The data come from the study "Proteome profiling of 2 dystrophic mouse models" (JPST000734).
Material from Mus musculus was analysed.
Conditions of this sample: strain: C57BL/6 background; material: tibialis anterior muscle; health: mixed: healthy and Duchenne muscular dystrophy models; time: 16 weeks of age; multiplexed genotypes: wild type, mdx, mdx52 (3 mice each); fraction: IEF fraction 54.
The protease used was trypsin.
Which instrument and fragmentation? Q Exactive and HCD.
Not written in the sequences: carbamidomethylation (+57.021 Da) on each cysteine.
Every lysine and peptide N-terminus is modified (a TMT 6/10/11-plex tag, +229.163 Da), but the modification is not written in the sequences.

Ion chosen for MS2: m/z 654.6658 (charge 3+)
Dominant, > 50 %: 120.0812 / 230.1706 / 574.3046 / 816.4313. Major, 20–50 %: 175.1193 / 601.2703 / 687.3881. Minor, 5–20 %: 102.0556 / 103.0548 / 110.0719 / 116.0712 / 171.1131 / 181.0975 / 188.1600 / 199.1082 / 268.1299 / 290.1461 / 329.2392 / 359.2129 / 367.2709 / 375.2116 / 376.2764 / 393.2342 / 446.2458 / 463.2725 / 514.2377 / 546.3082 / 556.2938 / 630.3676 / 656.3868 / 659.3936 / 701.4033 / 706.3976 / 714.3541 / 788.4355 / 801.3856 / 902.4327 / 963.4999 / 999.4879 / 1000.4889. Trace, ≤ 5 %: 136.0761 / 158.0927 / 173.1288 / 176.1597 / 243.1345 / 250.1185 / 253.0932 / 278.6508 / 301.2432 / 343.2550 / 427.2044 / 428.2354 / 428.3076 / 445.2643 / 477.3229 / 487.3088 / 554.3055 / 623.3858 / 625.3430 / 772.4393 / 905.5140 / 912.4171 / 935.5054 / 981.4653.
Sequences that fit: {"ESQLEFPTSLSSHDR": "confident, 99%"}
Mods: only the fixed ones; Elemental formula: C81[13C]4H133N22[15N]O30; Calculated mass: 1960.9693 Da; Error: +3.2 ppm; Bond coverage: 14 of 14; Organism: Mus musculus; Residues the ladder does not order: none
Fragment ions: 175.1193 y1, 290.1461 y2, 427.2044 y3, 514.2377 y4, 601.2703 y5, 714.3541 y6, 801.3856 y7, 902.4327 y8, 999.4879 y9, 359.2129 b1, 446.2458 b2, 574.3046 b3, 687.3881 b4, 816.4313 b5, 963.4999 b6, 158.0927 y1-17, 428.2354 b2-18, 556.2938 b3-18, 546.3082 a3, 659.3936 a4, 788.4355 a5, 935.5054 a6, 171.1131 PT-28 internal, 181.0975 PT-18 internal, 199.1082 PT internal, 243.1345 LE internal, 253.0932 HD internal, 102.0556 imm E, 110.0719 imm H, 120.0812 imm F, 230.1706 tag ion, 1000.4889 y9 M+1